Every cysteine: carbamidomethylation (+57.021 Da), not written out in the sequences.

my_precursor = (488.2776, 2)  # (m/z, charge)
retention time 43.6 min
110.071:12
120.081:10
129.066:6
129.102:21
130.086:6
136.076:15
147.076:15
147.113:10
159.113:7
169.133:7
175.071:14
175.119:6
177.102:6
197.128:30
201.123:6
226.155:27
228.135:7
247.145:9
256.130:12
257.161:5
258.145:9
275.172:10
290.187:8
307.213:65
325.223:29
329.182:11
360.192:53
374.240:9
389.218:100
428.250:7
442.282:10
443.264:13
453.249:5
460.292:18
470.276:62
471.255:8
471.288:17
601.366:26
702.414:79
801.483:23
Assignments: 702.414: y6, 601.366: y5, 801.483: y7, 129.102: y1-H2O, 147.076: a2, 175.071: b2, 256.130: b3-H2O, 329.182: int. TIN, 147.113: y1, 275.172: y2, 374.240: y3, 258.145: y2-NH3, 471.255: y4-NH3, 428.250: int. VTIN, 130.086: y1-NH3, 257.161: y2-H2O
Putative peptide: SSVTINVQK
Match confidence: near certain, 99%
Close rivals: none
PTMs: none
Chemical formula: C41H74N12O15
Monoisotopic mass: 974.5397 Da
Matched intensity: 33%
Backbone bonds with an ion: 6 of 8
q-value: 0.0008
Precursor neutral mass: 974.541 Da
Termini: one end was not made by the enzyme

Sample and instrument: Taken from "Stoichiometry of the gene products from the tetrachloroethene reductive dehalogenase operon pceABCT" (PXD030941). The sample was digested using trypsin. MS instrument: Orbitrap Exploris 480.